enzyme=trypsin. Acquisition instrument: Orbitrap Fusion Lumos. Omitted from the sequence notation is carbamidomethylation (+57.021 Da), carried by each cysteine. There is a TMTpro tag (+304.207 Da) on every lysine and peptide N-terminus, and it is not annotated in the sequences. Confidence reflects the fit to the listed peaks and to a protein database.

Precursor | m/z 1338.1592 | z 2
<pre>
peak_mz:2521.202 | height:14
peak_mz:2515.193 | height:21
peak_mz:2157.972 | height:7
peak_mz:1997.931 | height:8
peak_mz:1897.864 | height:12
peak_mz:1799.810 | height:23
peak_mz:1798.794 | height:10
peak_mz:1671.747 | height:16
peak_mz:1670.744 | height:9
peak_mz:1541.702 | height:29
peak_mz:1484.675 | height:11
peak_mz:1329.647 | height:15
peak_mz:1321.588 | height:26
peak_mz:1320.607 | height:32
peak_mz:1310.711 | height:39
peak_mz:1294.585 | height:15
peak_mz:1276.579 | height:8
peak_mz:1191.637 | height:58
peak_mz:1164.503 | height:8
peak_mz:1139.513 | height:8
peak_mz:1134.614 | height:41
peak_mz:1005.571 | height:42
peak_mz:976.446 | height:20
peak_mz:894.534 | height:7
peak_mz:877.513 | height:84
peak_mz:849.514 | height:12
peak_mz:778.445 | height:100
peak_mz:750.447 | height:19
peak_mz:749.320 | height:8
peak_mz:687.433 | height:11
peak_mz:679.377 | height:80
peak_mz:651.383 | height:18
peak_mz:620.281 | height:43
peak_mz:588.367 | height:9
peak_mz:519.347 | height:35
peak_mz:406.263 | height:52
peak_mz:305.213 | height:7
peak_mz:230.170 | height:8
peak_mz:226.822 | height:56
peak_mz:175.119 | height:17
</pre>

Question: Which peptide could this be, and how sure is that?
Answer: TLCVVQEGFPTYGGLEGGAMER
Confidence: 99%

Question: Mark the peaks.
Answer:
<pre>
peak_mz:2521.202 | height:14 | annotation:n/a
peak_mz:2515.193 | height:21 | annotation:n/a
peak_mz:2157.972 | height:7 | annotation:n/a
peak_mz:1997.931 | height:8 | annotation:n/a
peak_mz:1897.864 | height:12 | annotation:y18
peak_mz:1799.810 | height:23 | annotation:n/a
peak_mz:1798.794 | height:10 | annotation:y17
peak_mz:1671.747 | height:16 | annotation:y16 isotope
peak_mz:1670.744 | height:9 | annotation:y16
peak_mz:1541.702 | height:29 | annotation:y15
peak_mz:1484.675 | height:11 | annotation:y14
peak_mz:1329.647 | height:15 | annotation:parent-NH3++
peak_mz:1321.588 | height:26 | annotation:n/a
peak_mz:1320.607 | height:32 | annotation:n/a
peak_mz:1310.711 | height:39 | annotation:n/a
peak_mz:1294.585 | height:15 | annotation:n/a
peak_mz:1276.579 | height:8 | annotation:n/a
peak_mz:1191.637 | height:58 | annotation:b8
peak_mz:1164.503 | height:8 | annotation:n/a
peak_mz:1139.513 | height:8 | annotation:y11
peak_mz:1134.614 | height:41 | annotation:b7
peak_mz:1005.571 | height:42 | annotation:b6
peak_mz:976.446 | height:20 | annotation:y10
peak_mz:894.534 | height:7 | annotation:n/a
peak_mz:877.513 | height:84 | annotation:b5
peak_mz:849.514 | height:12 | annotation:a5
peak_mz:778.445 | height:100 | annotation:b4
peak_mz:750.447 | height:19 | annotation:a4
peak_mz:749.320 | height:8 | annotation:y7
peak_mz:687.433 | height:11 | annotation:n/a
peak_mz:679.377 | height:80 | annotation:b3
peak_mz:651.383 | height:18 | annotation:a3
peak_mz:620.281 | height:43 | annotation:y6
peak_mz:588.367 | height:9 | annotation:n/a
peak_mz:519.347 | height:35 | annotation:b2
peak_mz:406.263 | height:52 | annotation:b1
peak_mz:305.213 | height:7 | annotation:cleaved tag
peak_mz:230.170 | height:8 | annotation:n/a
peak_mz:226.822 | height:56 | annotation:n/a
peak_mz:175.119 | height:17 | annotation:y1
</pre>

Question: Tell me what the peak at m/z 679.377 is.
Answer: m/z 679.377 is b3: the first 3 residues (TLC), charge 1+.